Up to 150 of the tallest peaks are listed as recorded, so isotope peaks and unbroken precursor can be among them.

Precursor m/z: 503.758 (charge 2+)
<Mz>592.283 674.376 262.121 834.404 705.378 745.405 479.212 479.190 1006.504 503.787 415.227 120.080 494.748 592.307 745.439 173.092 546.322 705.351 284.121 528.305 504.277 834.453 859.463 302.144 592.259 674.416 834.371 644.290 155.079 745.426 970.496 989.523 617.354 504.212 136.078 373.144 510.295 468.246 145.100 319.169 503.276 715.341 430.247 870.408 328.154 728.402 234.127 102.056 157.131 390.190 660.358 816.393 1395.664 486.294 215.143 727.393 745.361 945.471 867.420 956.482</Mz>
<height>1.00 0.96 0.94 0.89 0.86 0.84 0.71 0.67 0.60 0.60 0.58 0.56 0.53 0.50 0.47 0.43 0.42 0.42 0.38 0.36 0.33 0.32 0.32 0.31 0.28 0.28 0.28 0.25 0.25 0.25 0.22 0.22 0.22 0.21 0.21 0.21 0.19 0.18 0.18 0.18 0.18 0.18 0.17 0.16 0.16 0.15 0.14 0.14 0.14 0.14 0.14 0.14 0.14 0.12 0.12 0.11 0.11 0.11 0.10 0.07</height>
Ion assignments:
319.17	y3 +GSR
479.21	y4 +C(+57.02)
592.28	y5 +L
705.38	y6 +L
834.40	y7 +E
468.25	y8++ +T
173.09	b2 +AT
302.14	b3 +E
415.23	b4 +L
528.31	b5 +L
745.36	b7 +C(+57.02)G
816.39	y7-H2O
155.08	b2-H2O
284.12	b3-H2O
510.30	b5-H2O
145.10	a2
494.75	p-H2O++
1006.50	p
102.06	imm(E)
ID: ATELLC(+57.02)GSR 0.90
Modified residues: carbamidomethylation on C6 | Explained intensity: 39% | Backbone bonds with an ion: 7 of 8 | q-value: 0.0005 | Protein match: fumarate hydratase (T265_06847, A0A075ACZ8) | Position in protein: 121-129 | Precursor neutral mass: 1005.501 Da | Order not shown by the fragments: S8-R9

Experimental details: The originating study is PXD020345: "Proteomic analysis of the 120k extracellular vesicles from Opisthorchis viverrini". The sample was taken from Opisthorchis viverrini. Sample details: material: 120k extracellular vesicles from adult worm excretory/secretory products; medium: RPMI 1640 with 1% glucose; extract: intravesicular cargo proteins (sonication release); fraction: gel slice 3. Cleaved with trypsin. Spectra were acquired on TripleTOF 6600.